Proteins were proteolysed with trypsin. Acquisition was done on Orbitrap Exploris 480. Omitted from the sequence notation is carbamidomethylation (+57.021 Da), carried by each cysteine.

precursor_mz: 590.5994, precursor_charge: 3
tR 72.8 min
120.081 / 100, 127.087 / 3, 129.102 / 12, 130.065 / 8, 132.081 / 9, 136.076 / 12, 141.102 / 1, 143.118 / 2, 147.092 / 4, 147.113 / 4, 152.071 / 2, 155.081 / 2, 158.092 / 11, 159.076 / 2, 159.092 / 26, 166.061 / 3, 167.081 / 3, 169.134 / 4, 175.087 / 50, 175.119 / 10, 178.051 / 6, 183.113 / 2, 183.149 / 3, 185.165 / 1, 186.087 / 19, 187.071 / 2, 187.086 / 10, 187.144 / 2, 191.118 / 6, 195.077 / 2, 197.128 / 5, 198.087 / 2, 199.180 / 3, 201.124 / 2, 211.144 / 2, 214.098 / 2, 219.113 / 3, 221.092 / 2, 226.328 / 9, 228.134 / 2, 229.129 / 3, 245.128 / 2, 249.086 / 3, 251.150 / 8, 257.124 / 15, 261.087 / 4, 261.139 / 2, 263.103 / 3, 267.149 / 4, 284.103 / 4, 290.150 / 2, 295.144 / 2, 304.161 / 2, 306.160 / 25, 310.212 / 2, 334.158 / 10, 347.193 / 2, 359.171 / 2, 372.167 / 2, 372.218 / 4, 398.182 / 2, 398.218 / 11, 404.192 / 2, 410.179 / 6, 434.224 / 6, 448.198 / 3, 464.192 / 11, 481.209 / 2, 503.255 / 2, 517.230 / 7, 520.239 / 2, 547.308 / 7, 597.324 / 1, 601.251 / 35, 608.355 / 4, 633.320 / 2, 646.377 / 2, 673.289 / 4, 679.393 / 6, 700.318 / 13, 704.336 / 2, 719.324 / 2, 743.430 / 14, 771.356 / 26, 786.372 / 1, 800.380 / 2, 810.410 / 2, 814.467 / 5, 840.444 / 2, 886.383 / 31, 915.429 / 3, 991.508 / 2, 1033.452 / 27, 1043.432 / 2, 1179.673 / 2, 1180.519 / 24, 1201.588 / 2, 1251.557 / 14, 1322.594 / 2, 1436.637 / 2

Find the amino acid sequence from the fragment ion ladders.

With m/z 590.5994 and charge 3+, the precursor has a neutral mass of 1768.776 Da.

We read the y series from the C-terminus, starting from water plus a proton (19.018):
y1 175.119: +156.101 = R
y2 304.161: +129.042 = E
y3 464.192: +160.031 = C(+57.02)
y4 601.251: +137.059 = H
y5 700.318: +99.067 = V
y6 771.356: +71.038 = A
y7 886.383: +115.027 = D
y8 1033.452: +147.069 = F
y9 1180.519: +147.067 = F
y10 1251.557: +71.038 = A
y11 1322.594: +71.037 = A
y12 1436.637: +114.043 = N
Intact peptide (MH+) less the final y ion: 333.15 = perhaps F + W (order unknown)

b series, reading in from the N-terminus, initial value a proton (1.007):
b2 334.158: +333.151 = perhaps F + W (order unknown)
b3 448.198: +114.040 = N

These steps get as far as [333.151]NAAFFDAVHCER, leaving the gaps open.

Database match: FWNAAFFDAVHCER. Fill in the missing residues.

- FW: calculated 333.148, observed 333.151
Whole peptide: calculated 1768.778 Da, measured 1768.776.

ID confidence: very high
Fragment matches:
120.08 → immonium F
158.09 → y1-NH3
159.08 → int DA-CO
159.09 → immonium W
175.12 → y1
186.09 → int NA
187.07 → int DA
191.12 → int AF-CO
219.11 → int AF
257.12 → int NAA
263.10 → int FD
267.15 → int FF-CO
290.15 → int AAF
295.14 → int FF
304.16 → y2
306.16 → a2
334.16 → b2
372.17 → int WNA
404.19 → int NAAF
448.20 → b3
464.19 → y3
481.21 → int AFFD
517.23 → y8++
601.25 → y4
700.32 → y5
719.32 → b6-H2O
771.36 → y6
886.38 → y7
1033.45 → y8
1180.52 → y9
1251.56 → y10
1322.59 → y11
1436.64 → y12